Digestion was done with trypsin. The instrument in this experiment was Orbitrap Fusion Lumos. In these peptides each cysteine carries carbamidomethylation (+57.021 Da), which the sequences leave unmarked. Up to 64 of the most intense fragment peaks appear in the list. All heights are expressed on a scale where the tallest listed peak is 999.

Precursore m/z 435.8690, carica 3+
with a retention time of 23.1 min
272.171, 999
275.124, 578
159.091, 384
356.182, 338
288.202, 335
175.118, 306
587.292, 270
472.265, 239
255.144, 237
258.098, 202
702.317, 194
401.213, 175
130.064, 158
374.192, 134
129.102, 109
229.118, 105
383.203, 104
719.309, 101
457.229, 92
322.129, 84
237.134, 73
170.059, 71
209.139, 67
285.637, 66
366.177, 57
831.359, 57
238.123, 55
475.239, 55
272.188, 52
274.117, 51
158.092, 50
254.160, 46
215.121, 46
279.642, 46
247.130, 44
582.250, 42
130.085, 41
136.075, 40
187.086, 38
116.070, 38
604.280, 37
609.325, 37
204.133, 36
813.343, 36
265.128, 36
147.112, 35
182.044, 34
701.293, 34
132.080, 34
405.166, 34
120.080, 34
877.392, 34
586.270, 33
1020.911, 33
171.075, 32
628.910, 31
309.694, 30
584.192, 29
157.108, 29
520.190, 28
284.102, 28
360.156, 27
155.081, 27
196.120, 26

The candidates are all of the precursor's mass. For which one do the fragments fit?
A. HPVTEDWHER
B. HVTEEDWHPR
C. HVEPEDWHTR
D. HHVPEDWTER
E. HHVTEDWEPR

Candidate E: HHVTEDWEPR. Count the b and y ions that match: 1 for A, 3 for B, 3 for C, 3 for D and 13 for E.

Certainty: 99%
Assignments: y1-H2O = 157.108, y1-NH3 = 158.092, W immonium = 159.091, y1 = 175.118, int HV-CO = 209.139, b4-H2O 2+ = 229.118, int HV = 237.134, b4 2+ = 238.123, a2 = 247.130, y2-H2O = 254.160, y2-NH3 = 255.144, y2 = 272.171, b2 = 275.124, y4-NH3 2+ = 285.637, b3-H2O = 356.182, b6 2+ = 360.156, b3 = 374.192, y3-H2O = 383.203, y3 = 401.213, b4-H2O = 457.229, b4 = 475.239, b5-H2O = 586.270, y4 = 587.292, b5 = 604.280, b6-H2O = 701.293, y5 = 702.317, b6 = 719.309, y6-H2O = 813.343, y6 = 831.359